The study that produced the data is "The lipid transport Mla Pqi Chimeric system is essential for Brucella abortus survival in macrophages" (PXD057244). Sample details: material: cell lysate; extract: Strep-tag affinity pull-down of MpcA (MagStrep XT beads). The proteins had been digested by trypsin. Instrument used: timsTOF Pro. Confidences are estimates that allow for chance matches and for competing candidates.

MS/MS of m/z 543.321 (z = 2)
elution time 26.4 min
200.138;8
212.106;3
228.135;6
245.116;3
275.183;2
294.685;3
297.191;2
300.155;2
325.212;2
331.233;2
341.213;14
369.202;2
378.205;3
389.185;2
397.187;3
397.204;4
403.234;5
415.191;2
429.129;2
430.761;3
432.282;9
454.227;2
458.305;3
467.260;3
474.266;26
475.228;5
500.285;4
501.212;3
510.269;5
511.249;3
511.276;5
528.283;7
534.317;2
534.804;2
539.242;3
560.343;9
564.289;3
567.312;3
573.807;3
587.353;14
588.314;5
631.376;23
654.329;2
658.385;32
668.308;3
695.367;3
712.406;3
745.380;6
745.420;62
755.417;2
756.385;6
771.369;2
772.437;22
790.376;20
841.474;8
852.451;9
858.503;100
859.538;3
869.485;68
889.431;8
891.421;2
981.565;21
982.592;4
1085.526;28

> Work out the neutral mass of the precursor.
The m/z less the proton mass (1.00728), all multiplied by 2, is 1084.627 Da.

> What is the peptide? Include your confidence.
NIINAQTLAK
Conf.: 0.99

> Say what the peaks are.
- y8, 858.50
- y7, 745.42
- y6, 631.38
- y5, 560.34
- y4, 432.28
- a2, 200.14
- y8-NH3, 841.47
- b2, 228.14
- y3, 331.23
- p-NH3++, 534.80
- p-H2O++, 534.32
- int(NAQT), 415.19

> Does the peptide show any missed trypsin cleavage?
The peptide contains none.

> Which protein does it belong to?
D-3-phosphoglycerate dehydrogenase (serA-1, Q57BJ5), residues 213 to 222.